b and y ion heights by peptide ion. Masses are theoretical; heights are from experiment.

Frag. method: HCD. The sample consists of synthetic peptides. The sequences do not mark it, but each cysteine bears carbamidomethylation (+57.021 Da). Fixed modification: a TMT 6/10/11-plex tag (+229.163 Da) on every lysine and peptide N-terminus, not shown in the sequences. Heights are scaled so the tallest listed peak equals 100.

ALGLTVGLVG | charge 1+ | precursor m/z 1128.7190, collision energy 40
175.108 2 y2
301.207 84 b1
414.291 44 b2
471.313 100 b3
584.397 57 b4
685.445 37 b5
784.513 8 b6
841.534 21 b7
954.619 2 b8

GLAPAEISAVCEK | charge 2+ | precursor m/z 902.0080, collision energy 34
287.192 17 b1
376.276 36 y1
400.276 59 b2
471.313 100 b3
505.318 14 y2
568.366 4 b4
639.403 9 b5
665.349 33 y3
666.855 2 y10++
764.417 16 y4
768.445 26 b6
835.455 14 y5
881.529 15 b7
922.487 30 y6
968.561 10 b8
1035.571 13 y7
1039.599 13 b9
1138.667 11 b10
1164.613 7 y8
1235.650 5 y9
1298.698 2 b11
1332.703 61 y10
1403.740 14 y11
1427.740 5 b12

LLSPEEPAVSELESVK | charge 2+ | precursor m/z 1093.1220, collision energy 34
343.254 44 b1
376.276 42 y1
456.338 45 b2
475.344 10 y2
543.370 100 b3
562.376 31 y3
644.372 2 y10++
691.419 13 y4
769.466 22 b5
804.503 13 y5
821.940 5 y13++
898.508 55 b6
921.999 2 y15++
933.545 4 y6
995.561 3 b7
1020.577 24 y7
1066.598 9 b8
1119.646 7 y8
1165.667 10 b9
1190.683 3 y9
1287.736 49 y10
1381.741 2 b11
1416.778 11 y11
1623.868 5 b13
1642.874 30 y13
1729.906 6 y14
1842.990 4 y15

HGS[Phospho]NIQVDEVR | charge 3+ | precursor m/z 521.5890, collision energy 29
175.119 8 y1
184.118 1 b1++
274.187 21 y2
296.128 3 b3++
309.166 4 y5++
353.150 8 b4++
367.229 6 b1
373.196 5 y6++
403.230 17 y3
409.692 11 b5++
429.738 2 y7++
473.721 14 b6++
518.257 59 y4
523.255 3 b7++
617.325 100 y5
705.292 6 b4
745.384 75 y6
818.376 13 b5
946.435 2 b6

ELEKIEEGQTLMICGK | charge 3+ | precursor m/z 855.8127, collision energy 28
433.297 25 y2
593.328 75 y3
600.866 25 b6++
665.387 50 b7++
693.898 12 b8++
706.412 50 y4
757.927 50 b9++
808.451 62 b10++
837.452 50 y5
864.993 100 b11++
930.513 62 b12++
950.536 12 y6
987.055 38 b13++

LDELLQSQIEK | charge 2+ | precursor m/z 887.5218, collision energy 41
343.254 28 b1
376.276 51 y1
458.281 100 b2
505.318 31 y2
587.324 99 b3
618.402 17 y3
700.408 60 b4
746.461 6 y4
813.492 29 b5
833.493 15 y5
941.551 16 b6
961.552 7 y6
1028.583 7 b7
1074.636 5 y7
1156.641 5 b8
1187.720 2 y8
1269.725 2 b9
1316.762 2 y9
1431.789 1 y10

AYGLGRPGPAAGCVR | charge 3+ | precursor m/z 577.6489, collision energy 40
175.119 67 y1
274.187 8 y2
301.207 34 b1
365.687 14 y7++
424.253 25 b6++
434.218 3 y3
442.724 7 y9++
464.271 23 b2
491.239 15 y4
501.290 11 b8++
520.775 2 y10++
521.292 57 b3
549.285 3 y11++
562.277 25 y5
585.335 17 b10++
605.827 2 y12++
620.854 10 b11++
633.314 22 y6
634.376 28 b4
649.364 26 b12++
691.398 22 b5
715.870 40 y14++
729.380 17 b13++
730.366 38 y7
778.914 9 b14++
787.388 75 y8
847.499 2 b6
884.441 100 y9

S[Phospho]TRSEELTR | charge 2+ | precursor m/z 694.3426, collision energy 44
175.119 100 y1
276.167 11 y2
389.251 30 y3
496.262 5 y8++
518.293 20 y4
647.336 8 y5
734.368 23 y6

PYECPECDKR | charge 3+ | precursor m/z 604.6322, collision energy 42
175.119 85 y1
266.692 100 y2++
324.206 3 y3++
404.221 15 y4++
490.286 24 b2
517.269 15 y6++
532.377 31 y2
597.284 12 y7++
619.329 49 b3
661.805 3 y8++
743.337 3 y9++
779.360 26 b4
807.434 5 y4
1005.455 6 b6
1033.530 15 y6
1193.560 5 y7
1280.512 8 b8
1485.666 4 y9

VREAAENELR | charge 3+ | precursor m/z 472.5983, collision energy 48
175.119 100 y1
243.174 20 b2++
288.203 70 y2
307.695 10 b3++
329.239 20 b1
343.213 9 b4++
378.732 10 b5++
417.246 5 y3
443.253 31 b6++
485.340 2 b2
500.275 21 b7++
531.289 13 y4
564.796 2 b8++
660.331 6 y5
685.419 1 b4
731.368 7 y6
756.457 2 b5
802.405 5 y7
885.499 4 b6
931.448 3 y8
999.542 3 b7

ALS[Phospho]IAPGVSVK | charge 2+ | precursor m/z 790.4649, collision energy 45
301.207 100 b1
376.276 77 y1
408.263 2 y6++
414.291 38 b2
475.344 22 y2
500.324 2 y8++
562.376 37 y3
661.445 7 y4
718.466 9 y5
765.411 2 b5
815.519 48 y6
886.556 12 y7
999.640 1 y8

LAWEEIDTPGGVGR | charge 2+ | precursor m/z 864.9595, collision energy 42
175.119 34 y1
232.140 12 y2
331.209 5 y3
343.254 100 b1
388.230 9 y4
414.291 74 b2
445.252 11 y5
542.305 36 y6
565.278 2 y11++
600.371 17 b3
643.352 70 y7
729.413 19 b4
758.379 5 y8
858.456 21 b5
871.463 6 y9
971.540 4 b6
1000.506 5 y10
1086.567 13 b7
1129.548 4 y11
1187.615 2 b8
1315.628 3 y12
1386.665 4 y13

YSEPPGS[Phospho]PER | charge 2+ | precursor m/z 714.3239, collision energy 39
175.119 56 y1
393.234 27 b1
401.214 53 y3
480.266 23 b2
609.308 100 b3
706.361 22 b4
860.435 9 b6

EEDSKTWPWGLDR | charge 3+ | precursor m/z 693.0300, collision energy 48
175.119 100 y1
290.146 9 y2
359.213 35 b1
403.230 2 y3
460.251 23 y4
488.255 16 b2
524.290 17 b5++
574.814 11 b6++
603.282 45 b3
646.331 9 y5
667.853 2 b7++
690.314 8 b4
743.383 24 y6
929.463 7 y7
1030.510 4 y8